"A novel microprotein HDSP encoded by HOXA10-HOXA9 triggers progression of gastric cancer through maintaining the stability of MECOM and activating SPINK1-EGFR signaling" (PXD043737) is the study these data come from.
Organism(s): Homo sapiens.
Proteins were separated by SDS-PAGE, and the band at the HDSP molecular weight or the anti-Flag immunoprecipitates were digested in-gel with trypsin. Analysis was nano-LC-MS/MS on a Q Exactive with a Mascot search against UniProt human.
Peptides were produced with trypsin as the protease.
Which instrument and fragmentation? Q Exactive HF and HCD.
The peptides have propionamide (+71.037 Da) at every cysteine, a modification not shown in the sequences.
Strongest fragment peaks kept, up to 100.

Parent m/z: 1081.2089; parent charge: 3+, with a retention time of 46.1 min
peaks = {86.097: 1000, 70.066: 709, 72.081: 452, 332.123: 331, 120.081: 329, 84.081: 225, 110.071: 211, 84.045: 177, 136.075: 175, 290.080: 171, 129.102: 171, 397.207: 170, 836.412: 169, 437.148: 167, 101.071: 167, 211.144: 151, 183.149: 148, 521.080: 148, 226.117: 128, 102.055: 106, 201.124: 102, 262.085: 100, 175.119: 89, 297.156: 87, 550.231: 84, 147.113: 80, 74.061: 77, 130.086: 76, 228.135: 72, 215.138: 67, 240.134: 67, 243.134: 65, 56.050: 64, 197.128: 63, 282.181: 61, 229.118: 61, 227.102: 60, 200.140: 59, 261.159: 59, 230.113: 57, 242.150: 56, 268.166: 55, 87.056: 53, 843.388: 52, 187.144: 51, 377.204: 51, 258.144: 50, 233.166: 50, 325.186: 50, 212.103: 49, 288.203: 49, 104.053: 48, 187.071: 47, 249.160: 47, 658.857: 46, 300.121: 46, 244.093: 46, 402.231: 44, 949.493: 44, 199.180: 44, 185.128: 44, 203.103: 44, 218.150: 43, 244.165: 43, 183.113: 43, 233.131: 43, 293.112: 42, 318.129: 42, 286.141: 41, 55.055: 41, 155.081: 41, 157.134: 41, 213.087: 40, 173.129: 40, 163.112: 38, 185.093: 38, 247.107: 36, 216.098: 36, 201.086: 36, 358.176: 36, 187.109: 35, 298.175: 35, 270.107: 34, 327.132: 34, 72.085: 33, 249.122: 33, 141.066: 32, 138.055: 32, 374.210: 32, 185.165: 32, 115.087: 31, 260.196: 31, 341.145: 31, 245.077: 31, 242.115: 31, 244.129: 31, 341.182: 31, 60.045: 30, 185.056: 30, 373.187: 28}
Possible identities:
1) DCFIIYQGHHGDVGAPIADVILPGAAYTEK (prob. 0.60)
Peak labels:
- 147.113: y(1)
- 74.061: y(1) 2+
- 377.204: y(3)
- 836.412: y(8)
- 949.493: y(9)
- 290.080: b(2)
- 437.148: b(3)
- 550.231: b(4)
- 129.102: y(1)-H2O
- 130.086: y(1)-NH3
- 258.144: y(2)-H2O
- 262.085: a(2)
- 155.081: int(PG)
- 157.134: int(IA-CO)
- 183.149: int(PI-CO)
- 185.128: int(IA)
- 187.071: int(AD)
- 211.144: int(PI)
- 226.117: int(GAP)
- 228.135: int(VGA)
- 233.166: int(FI-CO)
- 261.159: int(FI)
- 268.166: int(LPG)
- 282.181: int(API)
- 286.141: int(ADV)
- 297.156: int(PGAA)
- 325.186: int(VGAP)
- 397.207: int(PIAD)
- 70.066: imm P
- 72.081: imm V
- 84.045: imm E-H2O
- 84.081: imm K-NH3
- 86.097: imm L/I
- 101.071: imm Q
- 102.055: imm E
- 110.071: imm H
- 120.081: imm F
- 136.075: imm Y